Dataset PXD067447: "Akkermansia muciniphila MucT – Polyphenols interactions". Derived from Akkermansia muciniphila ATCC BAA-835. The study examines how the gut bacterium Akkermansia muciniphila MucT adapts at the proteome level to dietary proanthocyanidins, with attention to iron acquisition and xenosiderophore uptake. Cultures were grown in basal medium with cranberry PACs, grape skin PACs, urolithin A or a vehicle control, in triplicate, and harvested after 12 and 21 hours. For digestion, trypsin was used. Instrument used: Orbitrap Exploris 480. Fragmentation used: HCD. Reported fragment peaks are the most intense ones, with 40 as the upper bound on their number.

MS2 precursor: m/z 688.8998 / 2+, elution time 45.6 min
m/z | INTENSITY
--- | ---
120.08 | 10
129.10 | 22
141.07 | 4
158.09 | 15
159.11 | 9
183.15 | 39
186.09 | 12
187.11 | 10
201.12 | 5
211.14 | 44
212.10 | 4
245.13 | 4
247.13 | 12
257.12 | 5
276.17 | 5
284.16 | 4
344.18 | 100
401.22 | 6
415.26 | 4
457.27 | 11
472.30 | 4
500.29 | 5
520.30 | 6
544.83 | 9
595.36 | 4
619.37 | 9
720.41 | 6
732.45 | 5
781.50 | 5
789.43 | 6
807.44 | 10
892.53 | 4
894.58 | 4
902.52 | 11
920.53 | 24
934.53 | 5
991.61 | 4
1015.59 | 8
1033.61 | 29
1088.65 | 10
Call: FKMLVTSILPLD (prob. 99%)
Modifications: none; Elemental formula: C65H109N13O17S; Theoretical neutral mass: 1375.7785 Da; Bond coverage: 8 of 11; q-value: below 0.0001; Species: Akkermansia muciniphila; Neutral mass: 1375.785 Da; Order not fixed by the main ion series: F1-K2, M3-L4, L11-D12
Assigned peaks:
y2: 247.13
y3: 344.18
y4: 457.27
b2: 276.17
b4: 520.30
b5: 619.37
b6: 720.41
b7: 807.44
b8: 920.53
b9: 1033.61
b7-H2O: 789.43
b8-H2O: 902.52
b9-H2O: 1015.59
a8: 892.53
int LP-CO: 183.15
int VT: 201.12
int LP: 211.14
int ML: 245.13
int TSIL: 415.26
int KMLV: 472.30
immonium F: 120.08